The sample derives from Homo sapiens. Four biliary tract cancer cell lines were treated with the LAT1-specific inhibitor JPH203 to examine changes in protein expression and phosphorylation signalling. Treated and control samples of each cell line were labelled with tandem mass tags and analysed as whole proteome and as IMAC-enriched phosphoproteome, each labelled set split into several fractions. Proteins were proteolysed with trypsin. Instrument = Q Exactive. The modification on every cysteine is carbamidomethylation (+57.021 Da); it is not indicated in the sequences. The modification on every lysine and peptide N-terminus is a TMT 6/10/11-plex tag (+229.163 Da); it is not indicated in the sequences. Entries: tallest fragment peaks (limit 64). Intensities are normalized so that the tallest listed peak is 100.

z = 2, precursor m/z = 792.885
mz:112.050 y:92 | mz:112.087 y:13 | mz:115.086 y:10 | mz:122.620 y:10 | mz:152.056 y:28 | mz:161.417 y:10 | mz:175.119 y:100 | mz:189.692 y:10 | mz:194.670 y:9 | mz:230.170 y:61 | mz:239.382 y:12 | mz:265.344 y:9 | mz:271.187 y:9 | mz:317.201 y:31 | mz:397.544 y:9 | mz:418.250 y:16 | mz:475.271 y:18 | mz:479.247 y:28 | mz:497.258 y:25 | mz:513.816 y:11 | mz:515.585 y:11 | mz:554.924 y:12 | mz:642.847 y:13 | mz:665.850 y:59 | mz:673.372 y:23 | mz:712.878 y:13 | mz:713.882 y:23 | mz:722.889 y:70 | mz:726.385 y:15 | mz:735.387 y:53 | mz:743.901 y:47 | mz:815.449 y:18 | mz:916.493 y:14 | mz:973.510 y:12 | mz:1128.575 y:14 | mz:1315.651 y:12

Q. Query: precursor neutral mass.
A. The m/z less the proton mass (1.00728), all multiplied by 2, is 1583.755 Da.

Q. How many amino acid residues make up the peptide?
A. The peptide has 13 residues.

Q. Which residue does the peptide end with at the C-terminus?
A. Residue: arginine (R).

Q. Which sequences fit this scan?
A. STGPTAATGS(ph)NRR
How sure: very high, 98%
Alternatives: none close

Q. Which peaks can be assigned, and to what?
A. immonium R-NH3 = 112.087, y1 = 175.119, cleaved tag = 230.170, b1 = 317.201, b2 = 418.250, b3 = 475.271, b5 = 673.372, prec-H3PO4++ = 743.901, b7 = 815.449, b8 = 916.493, b9 = 973.510

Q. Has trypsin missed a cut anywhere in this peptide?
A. 1 missed: after R12.

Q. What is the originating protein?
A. Vesicle-associated membrane protein 3 (VAMP3, Q15836), residues 2 to 14.

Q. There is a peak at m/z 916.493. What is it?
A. The peak at m/z 916.493 comes from b8, that is, the first 8 residues (STGPTAAT), charge 1+.